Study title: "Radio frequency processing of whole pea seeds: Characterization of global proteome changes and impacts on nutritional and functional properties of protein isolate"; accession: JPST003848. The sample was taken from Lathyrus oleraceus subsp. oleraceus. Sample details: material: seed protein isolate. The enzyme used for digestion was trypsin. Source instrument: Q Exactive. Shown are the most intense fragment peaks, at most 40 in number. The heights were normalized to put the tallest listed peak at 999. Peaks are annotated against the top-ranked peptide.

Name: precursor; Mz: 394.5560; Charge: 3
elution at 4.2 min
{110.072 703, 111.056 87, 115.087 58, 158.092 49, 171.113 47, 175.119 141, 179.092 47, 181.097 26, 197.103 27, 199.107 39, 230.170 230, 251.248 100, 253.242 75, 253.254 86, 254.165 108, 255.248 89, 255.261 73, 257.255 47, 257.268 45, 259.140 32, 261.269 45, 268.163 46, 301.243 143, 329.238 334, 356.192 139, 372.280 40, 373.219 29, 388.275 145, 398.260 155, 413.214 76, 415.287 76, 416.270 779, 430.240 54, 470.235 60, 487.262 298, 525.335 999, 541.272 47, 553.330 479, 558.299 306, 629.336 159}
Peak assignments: y1 +R (175.119); y3 +PT (373.219); y4 +G (430.240); y5 +G (487.262); y6 +A (558.299); y7 +A (629.336); b1 +[TMT6plex]-V (329.238); b2 +S (416.270); b3 +H (553.330); y1-NH3 (158.092); y2-NH3 (259.140); y3-NH3 (356.192); y4-NH3 (413.214); y5-NH3 (470.235); y6-NH3 (541.272); b2-H2O (398.260); b3-H2O++ (268.163); a1 (301.243); a2 (388.275); a3 (525.335); internal PT-CO (171.113); internal PT-H2O (181.097); internal PT (199.107); imm H (110.072); cleaved tag (230.170)
Suggested sequence: [TMT6plex]-VSHAAGGPTR - probable
Calculated mass: 1180.6516 Da
Mass error: -4.6 ppm
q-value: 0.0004
Residues the ladder does not order: P8-T9